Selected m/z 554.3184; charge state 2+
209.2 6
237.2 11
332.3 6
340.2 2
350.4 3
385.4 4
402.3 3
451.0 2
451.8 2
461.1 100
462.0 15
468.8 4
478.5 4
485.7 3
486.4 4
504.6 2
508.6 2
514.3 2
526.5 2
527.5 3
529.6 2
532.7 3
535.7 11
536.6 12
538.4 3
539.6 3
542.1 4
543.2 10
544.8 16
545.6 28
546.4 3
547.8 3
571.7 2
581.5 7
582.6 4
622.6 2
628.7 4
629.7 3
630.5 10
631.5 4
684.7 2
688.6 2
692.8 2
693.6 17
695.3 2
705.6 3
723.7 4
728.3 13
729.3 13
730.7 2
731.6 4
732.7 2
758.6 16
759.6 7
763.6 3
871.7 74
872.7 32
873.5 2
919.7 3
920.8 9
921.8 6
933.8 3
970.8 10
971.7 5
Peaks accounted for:
mz,ion
385.4,y3 +PLR
486.4,y4 +T
543.2,y5 +G
630.5,y6 +S
758.6,y7 +Q
871.7,y8 +L
970.8,y9 +V
237.2,b2 +HV
350.4,b3 +L
478.5,b4 +Q
622.6,b6 +SG
723.7,b7 +T
933.8,b9 +PL
332.3,b3-H2O
705.6,b7-H2O
209.2,a2
545.6,parent-H2O^2
631.5,y6 isotope
759.6,y7 isotope
872.7,y8 isotope
971.7,y9 isotope
Rank 1: HVLQSGTPLR (prob. 0.99)
Modifications: none | Molecular formula: C48H82N16O14 | Precursor error: +2.4 ppm | Cleavages seen: 8 of 9 | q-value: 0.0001 | Measured neutral mass: 1106.622 Da | Residues the ladder does not order: P8-L9

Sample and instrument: The material is from Selaginella moellendorffii. Recorded for this sample: run type: fraction series; material: green tissue; extract: native protein extract, size exclusion chromatography; fraction: SEC fraction 26. Digestion enzyme: trypsin. Analysis was carried out on Orbitrap Fusion Lumos. Expect fragment mass errors of up to 0.5 m/z.